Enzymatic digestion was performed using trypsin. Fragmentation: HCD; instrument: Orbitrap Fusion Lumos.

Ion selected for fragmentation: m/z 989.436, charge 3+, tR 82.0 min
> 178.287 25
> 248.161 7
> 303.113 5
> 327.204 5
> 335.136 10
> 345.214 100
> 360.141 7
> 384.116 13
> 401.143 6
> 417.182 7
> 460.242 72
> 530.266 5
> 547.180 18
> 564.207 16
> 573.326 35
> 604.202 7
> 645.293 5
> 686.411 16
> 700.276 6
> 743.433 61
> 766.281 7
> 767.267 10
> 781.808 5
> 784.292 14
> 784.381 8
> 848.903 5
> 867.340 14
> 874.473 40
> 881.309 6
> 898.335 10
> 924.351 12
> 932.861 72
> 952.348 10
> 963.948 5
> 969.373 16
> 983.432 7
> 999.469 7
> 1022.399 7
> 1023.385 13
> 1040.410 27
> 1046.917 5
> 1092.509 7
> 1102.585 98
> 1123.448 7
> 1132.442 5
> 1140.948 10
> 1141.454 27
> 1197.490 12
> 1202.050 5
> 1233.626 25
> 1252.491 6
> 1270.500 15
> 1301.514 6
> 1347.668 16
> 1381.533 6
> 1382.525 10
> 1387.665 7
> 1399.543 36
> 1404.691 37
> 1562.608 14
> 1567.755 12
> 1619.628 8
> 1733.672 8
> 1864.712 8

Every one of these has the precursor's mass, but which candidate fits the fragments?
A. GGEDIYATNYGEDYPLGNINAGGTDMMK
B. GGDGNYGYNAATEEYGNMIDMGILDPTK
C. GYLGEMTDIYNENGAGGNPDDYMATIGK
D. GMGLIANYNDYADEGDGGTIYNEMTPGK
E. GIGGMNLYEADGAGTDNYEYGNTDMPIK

Choice B (GGDGNYGYNAATEEYGNMIDMGILDPTK). The number of matched b and y ions is 2 for A, 30 for B, 1 for C, 0 for D and 0 for E.

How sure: 0.99
Explained peaks:
- y2, 248.161
- y3, 345.214
- y4, 460.242
- y5, 573.326
- y6, 686.411
- y7, 743.433
- y8, 874.473
- y10, 1102.585
- y11, 1233.626
- y12, 1347.668
- y13, 1404.691
- y14, 1567.755
- y14++, 784.381
- y15++, 848.903
- y17++, 963.948
- y18++, 999.469
- y22++, 1202.050
- b5, 401.143
- b6, 564.207
- b8, 784.292
- b9, 898.335
- b10, 969.373
- b11, 1040.410
- b12, 1141.454
- b13, 1270.500
- b14, 1399.543
- b15, 1562.608
- b16, 1619.628
- b17, 1733.672
- b18, 1864.712
- y3-H2O, 327.204
- y13-NH3, 1387.665
- b5-NH3, 384.116
- b6-NH3, 547.180
- b7-NH3, 604.202
- b8-H2O, 766.281
- b8-NH3, 767.267
- b9-NH3, 881.309
- b10-NH3, 952.348
- b11-H2O, 1022.399
- b11-NH3, 1023.385
- b12-H2O, 1123.448
- b13-H2O, 1252.491
- b14-H2O, 1381.533
- b14-NH3, 1382.525
- precursor-H2O+++, 983.432
- internal GNM, 303.113
- internal GNY, 335.136
- internal TEE, 360.141
- internal IDMG, 417.182